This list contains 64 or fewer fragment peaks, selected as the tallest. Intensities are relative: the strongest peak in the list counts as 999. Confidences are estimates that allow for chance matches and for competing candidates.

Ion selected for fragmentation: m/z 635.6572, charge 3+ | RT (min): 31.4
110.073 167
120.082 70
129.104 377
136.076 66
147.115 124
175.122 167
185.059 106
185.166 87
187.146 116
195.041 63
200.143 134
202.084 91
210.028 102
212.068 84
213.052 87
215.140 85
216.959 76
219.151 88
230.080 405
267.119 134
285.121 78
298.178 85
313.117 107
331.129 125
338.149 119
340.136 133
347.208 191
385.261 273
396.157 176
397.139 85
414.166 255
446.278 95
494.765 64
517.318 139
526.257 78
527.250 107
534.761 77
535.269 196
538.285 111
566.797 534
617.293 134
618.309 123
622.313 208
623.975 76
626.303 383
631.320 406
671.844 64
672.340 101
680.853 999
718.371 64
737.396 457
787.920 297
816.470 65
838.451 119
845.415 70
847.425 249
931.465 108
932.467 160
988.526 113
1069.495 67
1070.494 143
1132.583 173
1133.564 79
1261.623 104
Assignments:
- y1, 175.122
- internal TI-28, 187.146
- a2, 202.084
- b2-18, 212.068
- b2-17, 213.052
- internal TI, 215.140
- b2, 230.080
- b3-18, 313.117
- b3, 331.129
- y3, 347.208
- b4-18, 414.166
- y4, 446.278
- y9(2+), 494.765
- y5, 517.318
- b5-18, 527.250
- y10(2+), 538.285
- y11(2+), 566.797
- y12-18(2+), 622.313
- y12(2+), 631.320
- y13-18(2+), 671.844
- y13-17(2+), 672.340
- y13(2+), 680.853
- y14(2+), 737.396
- y15(2+), 787.920
- y16(2+), 838.451
- y9, 988.526
- y11, 1132.583
- y12, 1261.623
Putative IDs:
* DNTTIVEGSGDK(cam)NAVATR	70%
Measured neutral mass: 1903.950 Da

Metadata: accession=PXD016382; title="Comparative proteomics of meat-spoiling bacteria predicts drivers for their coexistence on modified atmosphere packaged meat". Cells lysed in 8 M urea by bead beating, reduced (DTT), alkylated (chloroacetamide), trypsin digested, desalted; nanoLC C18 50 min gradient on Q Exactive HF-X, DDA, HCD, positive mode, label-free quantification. Experimental condition: material: bacterial cells; medium: meat simulation medium; time: exponential growth phase. Proteins were cut into peptides with trypsin. The spectra come from Q Exactive HF-X, and fragmentation was by HCD.